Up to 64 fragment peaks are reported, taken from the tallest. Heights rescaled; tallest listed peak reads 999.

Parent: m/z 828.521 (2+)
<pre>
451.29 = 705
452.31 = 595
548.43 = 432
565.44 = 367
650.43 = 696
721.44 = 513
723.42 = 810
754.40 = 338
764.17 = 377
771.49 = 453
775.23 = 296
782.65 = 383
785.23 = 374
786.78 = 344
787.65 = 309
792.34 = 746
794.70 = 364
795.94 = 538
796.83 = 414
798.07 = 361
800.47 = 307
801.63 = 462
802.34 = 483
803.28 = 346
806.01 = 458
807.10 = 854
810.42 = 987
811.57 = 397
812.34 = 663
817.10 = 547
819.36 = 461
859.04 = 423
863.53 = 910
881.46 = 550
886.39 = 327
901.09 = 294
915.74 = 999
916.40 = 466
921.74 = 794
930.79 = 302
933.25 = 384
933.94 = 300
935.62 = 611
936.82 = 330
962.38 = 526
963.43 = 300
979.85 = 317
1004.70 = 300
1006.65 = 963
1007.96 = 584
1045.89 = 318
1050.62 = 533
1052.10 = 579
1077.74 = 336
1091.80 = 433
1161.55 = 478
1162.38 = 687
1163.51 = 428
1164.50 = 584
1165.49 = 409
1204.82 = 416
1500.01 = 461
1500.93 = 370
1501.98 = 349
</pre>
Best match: [TMTpro]-FLSAVLAAQK[TMTpro] (99%)
Mods: a TMTpro tag on the N-terminus and a TMTpro tag on K10 | Monoisotopic mass: 1655.0267 Da | Matched intensity: 22% | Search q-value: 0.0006 | Measured neutral mass: 1655.027 Da | Stretches of unproven order: V5-L6
Assigned peaks: 1006.65 (b7+); 723.42 (b4+); 451.29 (y1+); 650.43 (y3+); 935.62 (b6+); 721.44 (y4+); 819.36 (prec-H2O++); 1091.80 (y8+); 1204.82 (y9+); 565.44 (b2+); 1077.74 (b8+); 936.82 (b6+ M+1); 1004.70 (y7+)

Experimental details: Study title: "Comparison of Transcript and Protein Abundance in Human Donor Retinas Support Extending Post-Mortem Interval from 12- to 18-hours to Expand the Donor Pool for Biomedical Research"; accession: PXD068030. The specimen is from Homo sapiens. Proteins were proteolysed with trypsin. Instrument = Orbitrap Eclipse; fragmentation = CID. Fragment masses are of low resolution, good to about 0.5 m/z.